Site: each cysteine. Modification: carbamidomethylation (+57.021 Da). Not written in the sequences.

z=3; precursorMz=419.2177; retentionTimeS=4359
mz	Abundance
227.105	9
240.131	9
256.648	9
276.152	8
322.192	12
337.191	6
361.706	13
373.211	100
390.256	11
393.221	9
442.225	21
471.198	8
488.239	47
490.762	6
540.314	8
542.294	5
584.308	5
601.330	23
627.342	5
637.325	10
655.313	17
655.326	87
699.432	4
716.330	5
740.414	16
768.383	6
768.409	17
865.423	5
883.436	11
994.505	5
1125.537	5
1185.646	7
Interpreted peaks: 276.15 y2; 373.21 y3; 488.24 y4; 601.33 y5; 322.19 b3; 393.22 b4; 655.33 b6; 768.41 b7; 883.44 b8; 442.23 b8²⁺; 584.31 y5-NH3; 637.33 b6-H2O; 865.42 b8-H2O; 740.41 a7; 227.11 int PE
Assignment: ALHAFDLDPEK
Est. probability: 99%
Other contenders: n/a
PTMs: none | Monoisotopic mass: 1254.6245 Da | Error: +5.4 ppm | Intensity explained: 75% | Cleavages seen: 6 of 10 | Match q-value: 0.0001 | Measured neutral mass: 1254.631 Da | Order not fixed by the main ion series: A1-H3, F5-D6, E10-K11

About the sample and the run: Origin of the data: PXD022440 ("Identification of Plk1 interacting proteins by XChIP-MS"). Organism(s): Xenopus laevis. The study asks which chromatin-bound and nuclear proteins interact with Polo-like kinase 1 during unperturbed DNA replication in Xenopus egg extracts. Sperm nuclei replicated in extract for 15 or 60 minutes were cross-linked, their chromatin was sheared, and it was immunoprecipitated with anti-Plk1 or pre-immune control serum before shotgun proteomics. The protease used was trypsin. These spectra were measured on TripleTOF 4600.